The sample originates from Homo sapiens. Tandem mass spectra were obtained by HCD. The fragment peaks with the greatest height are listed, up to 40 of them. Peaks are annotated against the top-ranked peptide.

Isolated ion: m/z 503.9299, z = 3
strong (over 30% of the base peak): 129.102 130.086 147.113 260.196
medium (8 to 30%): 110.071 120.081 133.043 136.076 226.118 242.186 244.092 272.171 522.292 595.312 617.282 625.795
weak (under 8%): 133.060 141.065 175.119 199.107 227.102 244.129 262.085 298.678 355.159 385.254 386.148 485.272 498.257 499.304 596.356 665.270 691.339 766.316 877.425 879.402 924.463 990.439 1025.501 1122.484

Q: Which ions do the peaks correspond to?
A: y1 +K at 147.113 | y2 +L at 260.196 | y4 +FD at 522.292 | y7 +C(+57.02)NK at 924.463 | y8 +T at 1025.501 | y11 2+ +DQL at 691.339 | b2 +KD at 244.129 | b4 +QL at 485.272 | b10 2+ at 625.795 | y1-H2O at 129.102 | y1-NH3 at 130.086 | y2-H2O at 242.186 | b2-H2O at 226.118 | b2-NH3 at 227.102 | b3-NH3 at 355.159 | b10-NH3 2+ at 617.282 | precursor-NH3 3+ at 498.257 | int(DQ) at 244.092 | int(TC(+57.02)) at 262.085 | F immonium at 120.081 | C(cam) immonium at 133.043

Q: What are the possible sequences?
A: KDQLTC(+57.02)NKFDLK (99%)

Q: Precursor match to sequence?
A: The expected m/z is 503.9292, making the error +1.4 ppm.

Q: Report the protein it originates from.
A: Complement C3 (C3, P01024), residues 1353 to 1364.

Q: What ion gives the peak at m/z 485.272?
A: The signal at m/z 485.272 corresponds to b4, namely the first 4 residues (KDQL), charge 1+.